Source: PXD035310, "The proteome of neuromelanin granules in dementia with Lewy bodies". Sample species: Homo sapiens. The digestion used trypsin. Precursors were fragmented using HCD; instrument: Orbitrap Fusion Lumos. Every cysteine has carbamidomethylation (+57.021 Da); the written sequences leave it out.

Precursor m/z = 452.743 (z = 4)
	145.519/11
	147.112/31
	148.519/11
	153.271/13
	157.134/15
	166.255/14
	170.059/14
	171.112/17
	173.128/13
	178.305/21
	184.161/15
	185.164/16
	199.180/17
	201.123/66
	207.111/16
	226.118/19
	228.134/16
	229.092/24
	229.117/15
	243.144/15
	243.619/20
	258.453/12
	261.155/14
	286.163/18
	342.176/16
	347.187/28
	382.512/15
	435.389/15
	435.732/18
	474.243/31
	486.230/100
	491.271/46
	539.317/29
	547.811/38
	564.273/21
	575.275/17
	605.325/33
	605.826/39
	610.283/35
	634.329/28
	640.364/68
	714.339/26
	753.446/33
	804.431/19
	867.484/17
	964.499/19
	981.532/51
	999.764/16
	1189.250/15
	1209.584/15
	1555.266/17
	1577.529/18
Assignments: 147.112: y1; 201.123: internal DL-CO; 226.118: b2-NH3; 228.134: internal IN; 229.092: internal NN; 229.117: internal DL; 243.144: b2; 243.619: b4++; 261.155: y4-H2O++; 342.176: internal INN; 486.230: b4; 491.271: y8++; 539.317: y4; 547.811: y9++; 605.325: y10++; 605.826: y10++ isotope; 640.364: y5; 714.339: b6; 753.446: y6; 867.484: y7; 964.499: y8-NH3; 981.532: y8
Peptide matches:
1. NKQDLDINNITTYKK (high)
PTMs: none; Calculated mass: 1806.9476 Da; Share of listed intensity explained: 58%; Organism: Homo sapiens; Order not fixed by the main ion series: N1-K2, Q3-D4, T12-K14